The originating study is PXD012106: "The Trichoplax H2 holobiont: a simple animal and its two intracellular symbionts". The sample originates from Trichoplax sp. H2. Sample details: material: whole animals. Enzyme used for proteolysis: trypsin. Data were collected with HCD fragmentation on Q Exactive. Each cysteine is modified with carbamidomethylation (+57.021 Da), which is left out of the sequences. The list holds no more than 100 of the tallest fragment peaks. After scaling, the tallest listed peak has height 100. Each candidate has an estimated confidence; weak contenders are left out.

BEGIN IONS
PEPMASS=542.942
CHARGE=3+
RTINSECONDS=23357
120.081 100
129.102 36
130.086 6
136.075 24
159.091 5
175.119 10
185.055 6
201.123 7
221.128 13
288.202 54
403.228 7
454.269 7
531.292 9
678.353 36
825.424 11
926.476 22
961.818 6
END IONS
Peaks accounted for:
- 120.08: immonium F
- 175.12: y1
- 185.06: b2-H2O
- 201.12: internal SL
- 288.20: y2
- 403.23: y3
- 531.29: y4
- 678.35: y5
- 825.42: y6
- 926.48: y7
Suggested sequence: DSAQSLVTFFQDIR - secure
Chemical formula: C72H111N19O24 | Bonds covered: 7 of 13 | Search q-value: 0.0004 | Observed mass: 1625.804 Da